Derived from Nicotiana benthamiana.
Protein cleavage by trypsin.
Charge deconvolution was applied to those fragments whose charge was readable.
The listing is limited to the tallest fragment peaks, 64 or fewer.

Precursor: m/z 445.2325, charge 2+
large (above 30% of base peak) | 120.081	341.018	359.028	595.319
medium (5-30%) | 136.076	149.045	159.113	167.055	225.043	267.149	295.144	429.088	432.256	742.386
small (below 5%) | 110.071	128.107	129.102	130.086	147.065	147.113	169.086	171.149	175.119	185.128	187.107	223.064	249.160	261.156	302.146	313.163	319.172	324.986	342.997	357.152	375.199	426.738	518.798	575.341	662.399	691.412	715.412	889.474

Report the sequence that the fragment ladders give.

The 2+ precursor ion, m/z 445.2325, has neutral mass 888.450 Da.

y ladder, starting at 19.018 for water plus a proton, read from the C-terminus:
y1 175.119: +156.101 = R
y3 319.172: +144.053 = tentatively G + S, order unknown
y4 432.256: +113.084 = L/I
y5 595.319: +163.063 = Y
y6 742.386: +147.067 = F
From the final y ion to the whole peptide (MH+): 147.07 = F

Putting the steps together: FFYL<gap 144.053>R. This is not a full sequence. Leu and Ile weigh the same, so both are written L.

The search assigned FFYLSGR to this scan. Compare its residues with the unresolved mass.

144.053: SG, 144.053 by calculation
Peptide mass: 888.449 Da (calculated).

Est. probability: 98%
Labelled peaks: immonium F (120.08); immonium Y (136.08); y1 (175.12); a2 (267.15); b2 (295.14); y3-NH3 (302.15); y3 (319.17); y4 (432.26); y5 (595.32); y6 (742.39)